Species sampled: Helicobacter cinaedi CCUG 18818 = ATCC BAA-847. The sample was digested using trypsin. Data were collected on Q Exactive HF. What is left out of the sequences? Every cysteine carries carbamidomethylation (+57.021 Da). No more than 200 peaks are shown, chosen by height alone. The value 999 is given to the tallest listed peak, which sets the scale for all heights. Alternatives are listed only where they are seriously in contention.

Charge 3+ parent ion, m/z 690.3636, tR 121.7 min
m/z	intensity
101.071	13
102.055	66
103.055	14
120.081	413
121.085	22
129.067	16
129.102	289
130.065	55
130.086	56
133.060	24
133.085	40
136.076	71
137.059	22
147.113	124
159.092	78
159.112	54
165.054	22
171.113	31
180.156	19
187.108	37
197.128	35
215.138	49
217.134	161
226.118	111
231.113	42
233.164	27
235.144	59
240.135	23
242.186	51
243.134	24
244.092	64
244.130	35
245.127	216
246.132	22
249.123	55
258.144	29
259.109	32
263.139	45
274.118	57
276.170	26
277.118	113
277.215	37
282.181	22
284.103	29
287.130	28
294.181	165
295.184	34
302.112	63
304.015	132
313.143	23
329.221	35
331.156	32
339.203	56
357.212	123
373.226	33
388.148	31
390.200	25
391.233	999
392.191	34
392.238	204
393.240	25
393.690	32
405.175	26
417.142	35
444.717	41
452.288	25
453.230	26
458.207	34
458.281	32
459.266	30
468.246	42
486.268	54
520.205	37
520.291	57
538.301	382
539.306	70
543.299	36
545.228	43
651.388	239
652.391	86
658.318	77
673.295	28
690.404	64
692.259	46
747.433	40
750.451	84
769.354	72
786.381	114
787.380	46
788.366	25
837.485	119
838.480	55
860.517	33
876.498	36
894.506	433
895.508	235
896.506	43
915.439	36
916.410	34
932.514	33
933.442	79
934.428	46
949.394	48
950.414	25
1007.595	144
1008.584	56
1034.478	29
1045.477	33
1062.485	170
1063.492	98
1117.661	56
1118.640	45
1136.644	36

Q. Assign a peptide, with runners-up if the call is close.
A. LKDWDQFEIGSVLFPFK
Assignment confidence: secure

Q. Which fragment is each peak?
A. immonium Q 101.071; immonium E 102.055; immonium F 120.081; immonium F M+1 121.085; y1-18 129.102; y1-17 130.086; y1 147.113; immonium W 159.092; int SV-28 159.112; int IG 171.113; int SV 187.108; int EI-28 215.138; int FP-28 217.134; int IGS-18 240.135; b2 242.186; int EI 243.134; int DQ 244.092; int KD 244.130; int FP 245.127; int FP M+1 246.132; int FE-28 249.123; int IGS 258.144; int FE-18 259.109; int DW-28 274.118; y2-18 276.170; int FE 277.118; y2 294.181; y2 M+1 295.184; int DW 302.112; a3 329.221; b3-18 339.203; b3 357.212; y3-18 373.226; int FEI 390.200; y3 391.233; y3 M+1 392.238; y3 M+2 393.240; b6^2 393.690; int QFE 405.175; int DWD 417.142; int DQFE 520.205; y4-18 520.291; y4 538.301; y4 M+1 539.306; y5 651.388; y5 M+1 652.391; b5 658.318; y6 750.451; b6-17 769.354; b6 786.381; b6 M+1 787.380; y7 837.485; y8-18 876.498; y8 894.506; y8 M+1 895.508; y8 M+2 896.506; b7-18 915.439; b7-17 916.410; b7 933.442; y9 1007.595; b8 1062.485; b8 M+1 1063.492